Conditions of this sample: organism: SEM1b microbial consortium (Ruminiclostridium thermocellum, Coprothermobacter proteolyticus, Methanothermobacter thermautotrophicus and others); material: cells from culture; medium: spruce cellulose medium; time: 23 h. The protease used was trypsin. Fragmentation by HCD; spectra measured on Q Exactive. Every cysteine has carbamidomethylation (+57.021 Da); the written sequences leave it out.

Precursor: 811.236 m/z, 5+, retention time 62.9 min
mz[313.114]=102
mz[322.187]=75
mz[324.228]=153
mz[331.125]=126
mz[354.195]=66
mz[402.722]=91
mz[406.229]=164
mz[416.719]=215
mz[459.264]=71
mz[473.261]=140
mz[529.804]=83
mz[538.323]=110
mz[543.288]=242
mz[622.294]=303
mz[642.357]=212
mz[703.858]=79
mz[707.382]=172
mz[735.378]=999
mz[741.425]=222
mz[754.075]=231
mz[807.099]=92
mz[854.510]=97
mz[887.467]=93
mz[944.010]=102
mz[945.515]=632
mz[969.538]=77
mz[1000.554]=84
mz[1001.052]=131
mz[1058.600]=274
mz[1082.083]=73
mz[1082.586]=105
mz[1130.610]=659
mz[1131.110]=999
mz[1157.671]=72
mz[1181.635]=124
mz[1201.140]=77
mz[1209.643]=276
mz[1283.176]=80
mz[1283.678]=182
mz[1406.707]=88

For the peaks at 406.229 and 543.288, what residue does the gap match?
Gap of 137.059 observed, consistent with residue mass 137.059 for histidine (H).

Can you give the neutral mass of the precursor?
With 1.00728 as the proton mass, (m/z − 1.00728) × 5 = 4051.144 Da.

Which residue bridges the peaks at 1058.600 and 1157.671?
Gap: 99.071 | Match: valine (V) | Residue mass: 99.068

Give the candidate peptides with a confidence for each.
IAHENGIPLIVDNTFGTPYLIRPFEFGADIVVHSATK (prob. 99%)

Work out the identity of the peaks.
406.229 y4, 543.288 y5, 642.357 y6, 741.425 y7, 854.510 y8, 969.538 y9, 887.467 y16++, 944.010 y17++, 1000.554 y18++, 1082.083 y19++, 1130.610 y20++, 754.075 y20+++, 1209.643 y22++, 1283.176 y23++, 322.187 b3, 622.294 b6, 735.378 b7, 416.719 b8++, 945.515 b9, 473.261 b9++, 1058.600 b10, 529.804 b10++, 1157.671 b11, 1201.140 y22-NH3++, 1131.110 b21-H2O++, 707.382 a7, 313.114 int(DNT-H2O), 324.228 int(IPL), 331.125 int(DNT), 538.323 int(PLIVD), 1001.052 y18++ 13C, 1082.586 y19++ 13C, 1283.678 y23++ 13C

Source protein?
O-acetylhomoserine/O-acetylserine sulfhydrylase (Cthe_1842, A3DGI4, Acetivibrio thermocellus), residues 173 to 209.

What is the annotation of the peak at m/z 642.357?
That's y6 at m/z 642.357, in other words the last 6 residues (VHSATK), charge 1+.

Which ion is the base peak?
What appears at m/z 1131.110 is b21-H2O++, namely the first 21 residues (IAHENGIPLIVDNTFGTPYLI), charge 2+ after loss of water.

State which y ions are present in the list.
y4, y5, y6, y7, y8, y9, y16, y17, y18, y19, y20, y22 and y23.